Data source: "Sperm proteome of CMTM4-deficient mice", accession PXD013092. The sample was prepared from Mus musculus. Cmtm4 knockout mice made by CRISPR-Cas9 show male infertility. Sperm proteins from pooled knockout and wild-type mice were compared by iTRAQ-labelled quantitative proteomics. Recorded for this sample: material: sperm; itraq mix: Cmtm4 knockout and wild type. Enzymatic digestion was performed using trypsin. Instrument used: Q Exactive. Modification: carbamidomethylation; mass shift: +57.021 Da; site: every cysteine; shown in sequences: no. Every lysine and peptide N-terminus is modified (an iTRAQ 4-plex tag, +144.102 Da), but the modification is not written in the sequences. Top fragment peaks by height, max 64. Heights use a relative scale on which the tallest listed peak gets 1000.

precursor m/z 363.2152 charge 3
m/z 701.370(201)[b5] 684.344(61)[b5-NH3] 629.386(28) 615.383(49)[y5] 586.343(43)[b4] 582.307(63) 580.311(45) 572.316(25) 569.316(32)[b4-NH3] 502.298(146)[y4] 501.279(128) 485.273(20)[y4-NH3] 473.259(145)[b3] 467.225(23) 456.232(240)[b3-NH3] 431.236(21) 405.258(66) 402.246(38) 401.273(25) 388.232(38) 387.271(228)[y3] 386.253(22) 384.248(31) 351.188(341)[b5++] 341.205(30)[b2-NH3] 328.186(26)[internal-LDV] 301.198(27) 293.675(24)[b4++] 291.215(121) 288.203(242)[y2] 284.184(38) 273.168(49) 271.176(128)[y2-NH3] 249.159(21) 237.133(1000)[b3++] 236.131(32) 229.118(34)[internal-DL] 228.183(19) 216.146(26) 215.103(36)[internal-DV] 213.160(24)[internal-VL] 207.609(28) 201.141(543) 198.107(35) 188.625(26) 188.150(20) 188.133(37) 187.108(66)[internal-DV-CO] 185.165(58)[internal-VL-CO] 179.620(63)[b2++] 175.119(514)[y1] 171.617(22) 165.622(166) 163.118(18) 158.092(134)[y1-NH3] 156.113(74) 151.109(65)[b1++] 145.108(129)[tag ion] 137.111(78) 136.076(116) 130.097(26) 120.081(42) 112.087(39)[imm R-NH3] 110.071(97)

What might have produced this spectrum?
1. RGDLDVLR - 99%

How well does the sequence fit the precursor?
Calculated m/z 363.2162 implies an error of -2.7 ppm.

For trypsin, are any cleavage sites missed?
Missed cleavage count: 1; located after R1.